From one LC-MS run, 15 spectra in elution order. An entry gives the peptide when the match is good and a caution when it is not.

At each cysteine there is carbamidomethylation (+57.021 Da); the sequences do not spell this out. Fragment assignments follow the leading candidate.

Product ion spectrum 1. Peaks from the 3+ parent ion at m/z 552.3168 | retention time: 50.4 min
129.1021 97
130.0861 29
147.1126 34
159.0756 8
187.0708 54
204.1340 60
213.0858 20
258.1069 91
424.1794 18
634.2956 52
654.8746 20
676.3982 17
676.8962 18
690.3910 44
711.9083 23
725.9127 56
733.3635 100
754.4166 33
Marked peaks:
y(1) +K	147.1126
y(2) +G	204.1340
b(12)(2+)	654.8746
b(13)(2+) +A	690.3910
b(14)(2+) +A	725.9127
b(15)(2+) +G	754.4166
y(1)-18	129.1021
y(1)-17	130.0861
Hits:
  RAISTPTRPLTNAAGK via the M+1 peak [0.90]

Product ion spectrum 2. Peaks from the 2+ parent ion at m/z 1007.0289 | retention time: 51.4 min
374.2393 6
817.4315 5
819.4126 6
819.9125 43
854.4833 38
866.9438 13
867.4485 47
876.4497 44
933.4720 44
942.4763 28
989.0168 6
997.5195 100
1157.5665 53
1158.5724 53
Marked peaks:
y(3) +LNK	374.2393
y(7)	854.4833
b(9)	817.4315
b(12) +PQD	1157.5665
b(16)(2+)	819.4126
b(17)-18(2+)	866.9438
precursor-17(2+)	997.5195
b(16)(2+) 13C	819.9125
b(17)-18(2+) 13C	867.4485
b(12) 13C	1158.5724
Hits:
  GGGVTFAARPQDHSQKLNK via the M+2 peak [0.60]

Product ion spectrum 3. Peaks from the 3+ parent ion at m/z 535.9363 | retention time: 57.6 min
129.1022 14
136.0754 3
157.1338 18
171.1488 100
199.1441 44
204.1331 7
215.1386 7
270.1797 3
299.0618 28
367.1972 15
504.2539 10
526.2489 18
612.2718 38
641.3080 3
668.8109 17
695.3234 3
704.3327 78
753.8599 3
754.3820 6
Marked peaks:
y(2) +GK	204.1331
y(3) +Y	367.1972
y(4) +H	504.2539
y(5) +H	641.3080
y(6) +L	754.3820
y(8)(2+) +CH	526.2489
y(10)(2+) +DG	612.2718
y(11)(2+) +I	668.8109
y(12)(2+) +A	704.3327
y(13)(2+) +V	753.8599
b(2) +VV	199.1441
b(3) +A	270.1797
y(1)-18	129.1022
y(12)-18(2+)	695.3234
a(2)	171.1488
imm Y	136.0754
Hits:
  VVAIDGCHLHHYGK [0.55]
  VVAIGDCHLHHYGK [0.35]
Different peptides fit this precursor.

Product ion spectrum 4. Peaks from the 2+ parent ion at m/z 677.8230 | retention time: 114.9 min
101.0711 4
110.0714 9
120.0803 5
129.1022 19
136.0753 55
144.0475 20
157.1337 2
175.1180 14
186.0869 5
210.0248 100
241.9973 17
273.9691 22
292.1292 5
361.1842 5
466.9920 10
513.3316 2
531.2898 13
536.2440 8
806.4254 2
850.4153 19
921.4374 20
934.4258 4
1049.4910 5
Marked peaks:
y(1) +R	175.1180
y(3) +GQ(+0.98)	361.1842
y(5) +GL	531.2898
y(7) +QF	806.4254
y(8) +D	921.4374
y(9) +Q	1049.4910
imm Q	101.0711
imm F	120.0803
imm Y	136.0753
Hits:
  AAYQDQFGLGQ(+0.98)R [0.98]

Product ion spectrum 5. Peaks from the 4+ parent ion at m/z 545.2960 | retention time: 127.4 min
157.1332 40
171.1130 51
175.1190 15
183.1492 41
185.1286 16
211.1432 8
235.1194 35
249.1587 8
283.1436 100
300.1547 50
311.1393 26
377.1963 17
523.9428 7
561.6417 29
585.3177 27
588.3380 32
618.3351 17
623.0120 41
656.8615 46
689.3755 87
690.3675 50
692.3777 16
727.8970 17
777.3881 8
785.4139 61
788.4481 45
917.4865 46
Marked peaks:
y(1) +R	175.1190
y(10)(2+)	588.3380
y(11)(2+) +H	656.8615
y(12)(2+) +A	692.3777
y(13)(2+) +A	727.8970
y(14)(2+) +D	785.4139
y(14)(3+)	523.9428
y(15)(3+) +I	561.6417
y(16)(3+) +A	585.3177
y(17)(3+) +L	623.0120
b(2) +FY	311.1393
a(2)	283.1436
int(LA-28)	157.1332
int(PI-28)	183.1492
int(LA)	185.1286
int(PI)	211.1432
int(HP)	235.1194
int(AID)	300.1547
Hits:
  FYLAIDAAHSHPIERPLAR via the M+1 peak [0.99]

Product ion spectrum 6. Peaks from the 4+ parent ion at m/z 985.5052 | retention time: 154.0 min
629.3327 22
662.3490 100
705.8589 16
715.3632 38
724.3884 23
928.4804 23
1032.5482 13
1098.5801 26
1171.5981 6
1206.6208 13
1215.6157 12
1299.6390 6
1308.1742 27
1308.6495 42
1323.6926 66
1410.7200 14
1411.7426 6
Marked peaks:
y(7)	724.3884
y(9) +GF	928.4804
y(11) +IG	1098.5801
y(14) +PGA	1323.6926
y(14)(2+)	662.3490
y(15) +S	1410.7200
y(15)(2+)	705.8589
y(22)(2+)	1032.5482
b(21)(3+)	715.3632
b(23)(2+) +VV	1171.5981
b(26)(2+) +SVS	1308.1742
b(24)-17(2+)	1206.6208
b(26)-17(2+)	1299.6390
b(29)-18(2+)	1411.7426
Hits:
  NAIDVGSRPYGQSAWSGKPTAVVSVSPGAIGGFGANHAVR via the M+1 peak [0.55]

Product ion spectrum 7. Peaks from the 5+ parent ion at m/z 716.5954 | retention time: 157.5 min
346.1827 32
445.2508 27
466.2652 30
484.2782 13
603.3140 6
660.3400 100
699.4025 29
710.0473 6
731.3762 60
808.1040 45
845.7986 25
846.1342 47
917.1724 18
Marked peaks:
y(4)	346.1827
y(5) +V	445.2508
y(7) +SA	603.3140
y(8) +G	660.3400
y(9) +A	731.3762
b(25)(3+)	808.1040
b(26)(3+) +I	845.7986
b(26)(3+) 13C	846.1342
Hits:
  MGTIESLRPVKIEGTKTPIGGGAGAIVGGVAGSAVGGGR via the M+1 peak [0.60]

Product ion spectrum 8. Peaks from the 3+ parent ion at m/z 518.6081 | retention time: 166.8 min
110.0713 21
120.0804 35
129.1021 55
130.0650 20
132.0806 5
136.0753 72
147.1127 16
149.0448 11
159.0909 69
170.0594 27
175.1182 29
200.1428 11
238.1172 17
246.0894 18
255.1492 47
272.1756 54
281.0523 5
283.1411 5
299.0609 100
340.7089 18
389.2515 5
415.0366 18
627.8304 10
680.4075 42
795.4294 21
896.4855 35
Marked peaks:
y(1) +R	175.1182
y(3) +TI	389.2515
y(5) +YK	680.4075
y(5)(2+)	340.7089
y(7) +TN(+0.98)	896.4855
y(11)(2+)	627.8304
a(2)	272.1756
int(GGM)	246.0894
imm Y	136.0753
imm W	159.0909
Hits:
  WLGGMLTN(+0.98)YKTIR [0.99]

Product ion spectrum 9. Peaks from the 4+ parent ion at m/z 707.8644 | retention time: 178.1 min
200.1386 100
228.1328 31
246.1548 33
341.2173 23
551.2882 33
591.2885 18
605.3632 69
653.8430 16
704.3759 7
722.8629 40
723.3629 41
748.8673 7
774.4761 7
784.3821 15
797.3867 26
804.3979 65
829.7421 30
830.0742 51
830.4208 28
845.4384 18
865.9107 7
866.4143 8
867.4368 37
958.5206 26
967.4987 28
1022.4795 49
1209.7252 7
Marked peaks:
y(7)	845.4384
y(8) +L	958.5206
y(13)(2+)	722.8629
y(14)(2+) +Y	804.3979
y(22)(3+)	829.7421
y(23)(3+) +L	867.4368
b(2) +NL	228.1328
b(3) +L	341.2173
a(2)	200.1386
y(13)(2+) 13C	723.3629
y(22)(3+) 13C	830.0742
Hits:
  NLLTGYKTETVYGADDKLDDVILDR via the M+1 peak [0.90]

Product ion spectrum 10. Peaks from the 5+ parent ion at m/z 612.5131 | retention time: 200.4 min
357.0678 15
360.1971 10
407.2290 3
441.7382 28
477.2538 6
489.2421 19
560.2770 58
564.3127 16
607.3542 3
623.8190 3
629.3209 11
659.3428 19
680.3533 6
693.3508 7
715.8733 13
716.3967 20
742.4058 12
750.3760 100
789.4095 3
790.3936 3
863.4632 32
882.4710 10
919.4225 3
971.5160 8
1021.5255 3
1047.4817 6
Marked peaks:
y(3) +NAR	360.1971
y(4) +E	489.2421
y(5) +A	560.2770
y(6) +V	659.3428
y(7) +M	790.3936
y(8) +E	919.4225
y(9) +Q	1047.4817
y(11)(2+) +AK	623.8190
y(12)(2+) +I	680.3533
y(13)(2+) +A	715.8733
y(14)(2+) +F	789.4095
y(27)(3+)	971.5160
Hits:
  SGTLPTHQIVGMGEAFAIAKQEMVAENAR via the M+2 peak [0.90]

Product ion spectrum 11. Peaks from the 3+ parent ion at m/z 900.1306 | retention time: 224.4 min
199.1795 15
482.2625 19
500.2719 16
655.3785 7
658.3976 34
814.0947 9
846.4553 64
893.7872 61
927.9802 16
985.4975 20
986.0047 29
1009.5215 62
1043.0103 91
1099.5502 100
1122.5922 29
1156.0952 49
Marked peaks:
y(11)(2+)	655.3785
y(16)(2+)	927.9802
y(17)(2+) +D	985.4975
y(18)(2+) +D	1043.0103
y(19)(2+) +L	1099.5502
y(20)(2+) +L	1156.0952
b(4)	500.2719
b(4)-18	482.2625
precursor-18(3+)	893.7872
y(17)(2+) 13C	986.0047
Hits:
  EEKLLDDAMLDDILRPENMIAPR via the M+1 peak [0.90]

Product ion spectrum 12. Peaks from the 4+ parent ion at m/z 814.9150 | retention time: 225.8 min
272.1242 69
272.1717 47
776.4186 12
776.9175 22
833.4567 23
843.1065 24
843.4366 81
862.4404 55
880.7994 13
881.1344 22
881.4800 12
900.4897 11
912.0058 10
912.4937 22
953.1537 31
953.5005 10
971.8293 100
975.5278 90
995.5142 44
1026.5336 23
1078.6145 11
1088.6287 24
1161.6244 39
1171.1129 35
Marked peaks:
y(2) +PR	272.1717
y(8)	862.4404
y(9) +L	975.5278
y(22)(2+)	1171.1129
y(24)(3+) +SV	843.1065
y(25)(3+) +I	880.7994
y(28)(3+) +GSE	971.8293
y(29)(3+) +A	995.5142
b(3) +AAE	272.1242
y(24)(3+) 13C	843.4366
y(25)(3+) 13C	881.1344
Hits:
  AAEAGSEISVCVVEKGSEVGAHILSGAVFEPR via the M+1 peak [0.90]

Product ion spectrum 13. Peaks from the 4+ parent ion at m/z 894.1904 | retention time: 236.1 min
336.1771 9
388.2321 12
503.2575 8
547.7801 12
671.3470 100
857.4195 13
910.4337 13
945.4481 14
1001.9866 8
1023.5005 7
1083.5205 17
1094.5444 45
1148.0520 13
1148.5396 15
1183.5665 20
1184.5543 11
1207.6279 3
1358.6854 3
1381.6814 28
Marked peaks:
y(4)	388.2321
y(5) +D	503.2575
y(7) +PA	671.3470
y(7)(2+)	336.1771
y(8) +W	857.4195
y(13)	1381.6814
y(17)(2+)	945.4481
y(18)(2+) +L	1001.9866
y(19)(2+) +Y	1083.5205
y(20)(2+) +E	1148.0520
y(21)(2+) +A	1183.5665
b(9)	910.4337
b(10) +L	1023.5005
b(11) +A	1094.5444
b(11)(2+)	547.7801
b(12) +I	1207.6279
b(25)(2+)	1358.6854
Hits:
  TEHGVIADSLAIAEYLNEQHPDAQLWPADAAAR via the M+1 peak [0.90]

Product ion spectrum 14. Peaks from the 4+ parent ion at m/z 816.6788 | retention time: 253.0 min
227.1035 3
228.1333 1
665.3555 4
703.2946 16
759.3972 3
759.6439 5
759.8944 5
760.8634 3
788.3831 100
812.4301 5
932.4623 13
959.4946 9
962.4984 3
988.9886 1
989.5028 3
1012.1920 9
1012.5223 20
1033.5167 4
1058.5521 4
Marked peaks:
y(6)	665.3555
y(7) +F	812.4301
y(8) +F	959.4946
y(9) +V	1058.5521
y(28)(3+)	1012.1920
y(28)(4+)	759.3972
b(2) +NI	228.1333
y(18)-17(2+)	962.4984
y(28)(4+) 13C	759.6439
y(28)(4+) 13C2	759.8944
y(28)(3+) 13C	1012.5223
Hits:
  NIPEANLNNILDRVGAVDGDIVFFGADKFK via the M+2 peak [0.55]

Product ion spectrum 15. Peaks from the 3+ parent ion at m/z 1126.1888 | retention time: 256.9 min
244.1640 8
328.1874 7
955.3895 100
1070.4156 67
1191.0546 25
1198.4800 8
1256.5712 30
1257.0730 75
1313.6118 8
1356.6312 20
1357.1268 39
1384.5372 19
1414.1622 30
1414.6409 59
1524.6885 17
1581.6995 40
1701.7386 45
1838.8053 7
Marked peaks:
y(8)	955.3895
y(9) +N(+0.98)	1070.4156
y(10) +Q	1198.4800
y(11) +W	1384.5372
y(14) +GFL	1701.7386
y(15) +H	1838.8053
y(20)(2+)	1191.0546
Hits:
  VLTGYDSLM(+15.99)TTNLLHGFLWQN(+0.98)GEAMNYDR [0.90]

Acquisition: The sample was obtained from Pseudomonas putida KT2440. Sample conditions: strain: PaW85 (KT2440 isogenic); material: whole cells; genotype: rluA deletion; medium: M9 glucose + casamino acids; time: mid-log phase. The peptides result from digestion with trypsin. Data acquired on LTQ Orbitrap XL.